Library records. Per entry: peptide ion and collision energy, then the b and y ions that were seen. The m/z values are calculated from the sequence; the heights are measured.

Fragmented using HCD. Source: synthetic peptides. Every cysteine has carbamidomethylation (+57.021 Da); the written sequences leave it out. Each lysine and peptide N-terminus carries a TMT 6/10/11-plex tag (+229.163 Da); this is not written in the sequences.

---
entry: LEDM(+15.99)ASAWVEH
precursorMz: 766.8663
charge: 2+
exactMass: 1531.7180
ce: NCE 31
mz_values: [156.077, 285.119, 343.254, 384.188, 472.297, 570.267, 587.324, 641.304, 728.336, 734.359, 799.373, 805.396, 892.428, 963.465, 1149.545, 1248.613, 1377.656]
intensity_values: [100.0, 43.0, 6.0, 19.0, 6.0, 7.0, 18.0, 2.0, 2.0, 7.0, 1.0, 5.0, 10.0, 39.0, 21.0, 14.0, 15.0]
ann: ["y1", "y2", "b1", "y3", "b2", "y4", "b3", "y5", "y6", "b4", "y7", "b5", "b6", "b7", "b8", "b9", "b10"]

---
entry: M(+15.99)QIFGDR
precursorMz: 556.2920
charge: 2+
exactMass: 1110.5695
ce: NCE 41
mz_values: [175.119, 290.146, 347.167, 377.206, 494.236, 505.264, 607.320, 618.348, 735.378, 937.465]
intensity_values: [100.0, 4.0, 4.0, 4.0, 8.0, 6.0, 7.0, 3.0, 14.0, 1.0]
ann: ["y1", "y2", "y3", "b1", "y4", "b2", "y5", "b3", "y6", "b6"]

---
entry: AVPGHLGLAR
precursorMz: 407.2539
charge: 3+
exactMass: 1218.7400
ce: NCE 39
mz_values: [175.119, 246.156, 301.207, 333.706, 346.208, 359.240, 362.217, 400.276, 402.750, 410.743, 416.262, 431.261, 497.328, 529.346, 554.350, 666.405, 691.409, 723.426, 820.479]
intensity_values: [31.0, 5.0, 44.0, 8.0, 12.0, 4.0, 1.0, 87.0, 1.0, 3.0, 74.0, 4.0, 7.0, 51.0, 100.0, 3.0, 2.0, 4.0, 3.0]
ann: ["y1", "y2", "b1", "y6++", "b5++", "y3", "y7++", "b2", "b6++", "y8++", "y4", "b7++", "b3", "y5", "b4", "y6", "b5", "y7", "y8"]

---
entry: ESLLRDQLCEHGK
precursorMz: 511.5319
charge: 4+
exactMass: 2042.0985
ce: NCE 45
mz_values: [285.682, 359.213, 376.276, 414.761, 430.218, 433.297, 446.245, 472.274, 486.760, 536.303, 559.329, 570.356, 592.845, 672.413, 672.861, 699.399, 737.382, 859.429, 943.541, 1071.600, 1184.684]
intensity_values: [14.0, 11.0, 31.0, 6.0, 1.0, 100.0, 24.0, 37.0, 2.0, 39.0, 22.0, 17.0, 10.0, 11.0, 9.0, 4.0, 5.0, 3.0, 3.0, 3.0, 1.0]
ann: ["y3++", "b1", "y1", "b5++", "y5++", "y2", "b2", "b6++", "y6++", "b7++", "b3", "y3", "b8++", "b4", "b9++", "y4", "b10++", "y5", "b6", "b7", "b8"]

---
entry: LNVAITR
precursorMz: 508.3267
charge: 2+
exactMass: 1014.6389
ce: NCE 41
mz_values: [175.119, 276.167, 343.254, 389.251, 457.297, 460.288, 556.366, 559.356, 627.403, 673.399, 740.487]
intensity_values: [84.0, 11.0, 22.0, 5.0, 57.0, 11.0, 76.0, 9.0, 100.0, 21.0, 20.0]
ann: ["y1", "y2", "b1", "y3", "b2", "y4", "b3", "y5", "b4", "y6", "b5"]

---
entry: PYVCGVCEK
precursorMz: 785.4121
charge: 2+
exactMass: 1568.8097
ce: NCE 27
mz_values: [376.276, 490.286, 505.318, 589.355, 665.349, 749.385, 764.417, 806.407, 821.439, 905.475, 981.469, 1065.506, 1080.538, 1194.548]
intensity_values: [100.0, 81.0, 24.0, 85.0, 65.0, 44.0, 36.0, 20.0, 61.0, 28.0, 92.0, 14.0, 29.0, 14.0]
ann: ["y1", "b2", "y2", "b3", "y3", "b4", "y4", "b5", "y5", "b6", "y6", "b7", "y7", "b8"]

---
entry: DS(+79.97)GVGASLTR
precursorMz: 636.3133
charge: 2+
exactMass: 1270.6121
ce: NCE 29
mz_values: [175.119, 276.167, 345.197, 389.251, 476.283, 512.195, 547.320, 604.341, 668.285, 703.410, 725.307, 760.431, 796.344, 883.376, 927.430, 1097.508]
intensity_values: [46.0, 9.0, 83.0, 5.0, 15.0, 48.0, 9.0, 55.0, 29.0, 8.0, 10.0, 100.0, 9.0, 5.0, 23.0, 4.0]
ann: ["y1", "y2", "b1", "y3", "y4", "b2", "y5", "y6", "b4", "y7", "b5", "y8", "b6", "b7", "y9", "b9"]